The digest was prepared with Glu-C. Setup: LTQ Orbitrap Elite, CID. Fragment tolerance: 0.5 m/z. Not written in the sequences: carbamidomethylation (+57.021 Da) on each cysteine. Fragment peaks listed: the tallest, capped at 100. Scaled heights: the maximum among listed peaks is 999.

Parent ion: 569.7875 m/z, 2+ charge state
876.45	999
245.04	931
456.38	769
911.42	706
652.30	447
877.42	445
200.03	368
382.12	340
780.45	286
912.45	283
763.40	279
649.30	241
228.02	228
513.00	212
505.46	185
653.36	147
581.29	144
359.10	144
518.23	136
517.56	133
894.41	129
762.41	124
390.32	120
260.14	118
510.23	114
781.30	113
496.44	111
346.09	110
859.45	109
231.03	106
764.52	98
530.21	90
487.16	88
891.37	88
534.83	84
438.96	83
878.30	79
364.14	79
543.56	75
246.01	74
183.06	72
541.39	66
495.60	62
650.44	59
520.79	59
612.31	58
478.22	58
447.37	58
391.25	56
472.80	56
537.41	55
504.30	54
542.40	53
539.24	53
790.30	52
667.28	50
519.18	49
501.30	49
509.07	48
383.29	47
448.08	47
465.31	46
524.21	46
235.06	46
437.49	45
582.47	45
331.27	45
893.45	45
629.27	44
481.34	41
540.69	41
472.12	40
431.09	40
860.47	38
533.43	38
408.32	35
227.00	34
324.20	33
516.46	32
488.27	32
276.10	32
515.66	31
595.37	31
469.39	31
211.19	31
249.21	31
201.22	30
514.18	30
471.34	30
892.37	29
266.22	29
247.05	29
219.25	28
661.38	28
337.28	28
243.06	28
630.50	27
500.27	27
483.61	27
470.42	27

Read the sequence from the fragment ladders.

The neutral mass of the precursor (m/z 569.7875, 2+) is 1137.560 Da.

Start at 19.018 (water plus a proton) and follow the y series from the C-terminus:
y2 245.04: +226.02 = maybe E + P, or L/I + L/I; order not shown
y3 382.12: +137.08 = H
y4 510.23: +128.11 = K/Q
y5 581.29: +71.06 = A
y6 652.30: +71.01 = A
y7 780.45: +128.15 = K/Q
y8 911.42: +130.97 = M
Last y ion to MH+: 227.15 = maybe A + R, or K/Q + V, or L/I + N; order not shown

The b series goes from the N-terminus, and its starting value is a proton (1.007):
b2 228.02: +227.01 = maybe A + R, or K/Q + V, or L/I + N; order not shown
b3 359.10: +131.08 = M
b4 487.16: +128.06 = K/Q
b6 629.27: +142.11 = tentatively A + A
b8 894.41: +265.14 = maybe H + K/Q; order not shown
Subtracting water and the last b ion from MH+: 226.15 = maybe E + P, or L/I + L/I; order not shown

Combined: [227.01]M(K/Q)AA(K/Q)H[226.02]. These steps give only the mass of each gap.

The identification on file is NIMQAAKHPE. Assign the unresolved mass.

NI accounts for the 227.01 gap (calc. 227.127).
PE accounts for the 226.02 gap (calc. 226.095).
Whole peptide: calculated 1137.560 Da, measured 1137.560.

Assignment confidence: 0.99
Interpreted peaks: 876.45 = b8-H2O; 245.04 = y2; 456.38 = y8²⁺; 911.42 = y8; 652.30 = y6; 877.42 = b8-H2O M+1; 200.03 = a2; 382.12 = y3; 780.45 = y7; 912.45 = y8 M+1; 228.02 = b2; 513.00 = y9²⁺; 653.36 = y6 M+1; 581.29 = y5; 359.10 = b3; 894.41 = b8; 510.23 = y4; 781.30 = y7 M+1; 496.44 = b9²⁺; 530.21 = a5; 487.16 = b4; 364.14 = y3-H2O; 612.31 = b6-NH3; 383.29 = y3 M+1; 582.47 = y5 M+1; 893.45 = y8-H2O; 629.27 = b6; 488.27 = b4 M+1